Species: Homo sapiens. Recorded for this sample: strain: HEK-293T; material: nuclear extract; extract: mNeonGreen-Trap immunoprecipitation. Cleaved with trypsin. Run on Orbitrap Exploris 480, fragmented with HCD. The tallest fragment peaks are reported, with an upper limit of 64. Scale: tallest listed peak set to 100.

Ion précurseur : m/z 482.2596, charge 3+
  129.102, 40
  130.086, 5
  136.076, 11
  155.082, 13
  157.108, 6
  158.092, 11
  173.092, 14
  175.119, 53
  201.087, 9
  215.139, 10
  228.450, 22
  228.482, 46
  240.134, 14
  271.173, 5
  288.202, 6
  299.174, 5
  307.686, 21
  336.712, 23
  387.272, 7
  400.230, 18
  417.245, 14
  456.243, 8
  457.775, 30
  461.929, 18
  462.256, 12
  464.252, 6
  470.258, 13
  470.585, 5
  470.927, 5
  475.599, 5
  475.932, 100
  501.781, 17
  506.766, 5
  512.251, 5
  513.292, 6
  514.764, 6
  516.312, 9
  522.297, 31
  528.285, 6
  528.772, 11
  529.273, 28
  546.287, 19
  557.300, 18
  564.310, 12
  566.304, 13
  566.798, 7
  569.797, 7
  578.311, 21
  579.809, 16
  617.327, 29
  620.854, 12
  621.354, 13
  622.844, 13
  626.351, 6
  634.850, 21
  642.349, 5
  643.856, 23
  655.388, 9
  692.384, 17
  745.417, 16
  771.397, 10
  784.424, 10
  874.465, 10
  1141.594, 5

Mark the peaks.
y1 +R	175.119
y3 +IE	417.245
y4 +E	546.287
y5 +A	617.327
y6 +K	745.417
y7 +E	874.465
y8++ +K	501.781
y9++ +E	566.304
y10++ +L	622.844
b2 +EA	201.087
b9++	514.764
b10 +I	1141.594
y1-H2O	157.108
y1-NH3	158.092
y4-H2O	528.285
y9-H2O++	557.300
a2	173.092

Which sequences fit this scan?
{"EALEKEKAEIER": "99%"}

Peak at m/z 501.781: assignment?
The peak at m/z 501.781 belongs to y8++, i.e. the last 8 residues (KEKAEIER), charge 2+.

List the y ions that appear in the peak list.
y1, y3, y4, y5, y6, y7, y8, y9 and y10.

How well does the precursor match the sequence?
The m/z should be 482.2596 in theory, so the error is 0.0 ppm.

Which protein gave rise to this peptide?
Microfibrillar-associated protein 1 (MFAP1, P55081), residues 295 to 306.